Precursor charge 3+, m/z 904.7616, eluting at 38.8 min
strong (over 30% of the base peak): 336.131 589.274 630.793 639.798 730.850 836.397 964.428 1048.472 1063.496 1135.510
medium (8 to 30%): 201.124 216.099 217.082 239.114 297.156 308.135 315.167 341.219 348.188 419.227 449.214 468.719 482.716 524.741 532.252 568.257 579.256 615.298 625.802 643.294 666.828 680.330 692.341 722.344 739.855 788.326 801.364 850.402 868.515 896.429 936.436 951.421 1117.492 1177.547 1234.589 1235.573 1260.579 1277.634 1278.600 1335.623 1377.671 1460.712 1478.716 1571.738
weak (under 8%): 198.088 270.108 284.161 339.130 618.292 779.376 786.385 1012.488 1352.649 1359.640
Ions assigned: 348.188 -> y4, 419.227 -> y5, 579.256 -> y6, 692.341 -> y7, 779.376 -> y8, 836.397 -> y9, 951.421 -> y10, 1048.472 -> y11, 524.741 -> y11++, 1135.510 -> y12, 568.257 -> y12++, 1234.589 -> y13, 1335.623 -> y14, 336.131 -> b3, 449.214 -> b4, 643.294 -> b6, 801.364 -> b8, 964.428 -> b9, 482.716 -> b9++, 1063.496 -> b10, 532.252 -> b10++, 1177.547 -> b11, 589.274 -> b11++, 1278.600 -> b12, 639.798 -> b12++, 1377.671 -> b13, 1478.716 -> b14, 739.855 -> b14++, 1117.492 -> y12-H2O, 1260.579 -> b12-H2O, 630.793 -> b12-H2O++, 1359.640 -> b13-H2O, 680.330 -> b13-H2O++, 730.850 -> b14-H2O++, 308.135 -> a3, 615.298 -> a6, 936.436 -> a9, 198.088 -> internal NT-H2O, 201.124 -> internal TV, 216.099 -> internal NT, 239.114 -> internal HT, 270.108 -> internal PDG, 284.161 -> internal VSP, 297.156 -> internal VNT-H2O, 315.167 -> internal VNT
Sequence: TN[Ammonia-loss]HIGHTGYVNTVTVSPDGSLC[Carbamidomethyl]ASGGK
Confidence: likely

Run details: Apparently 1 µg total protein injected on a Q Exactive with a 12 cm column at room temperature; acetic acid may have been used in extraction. Enzyme used for proteolysis: trypsin. Ion dissociation was performed by HCD.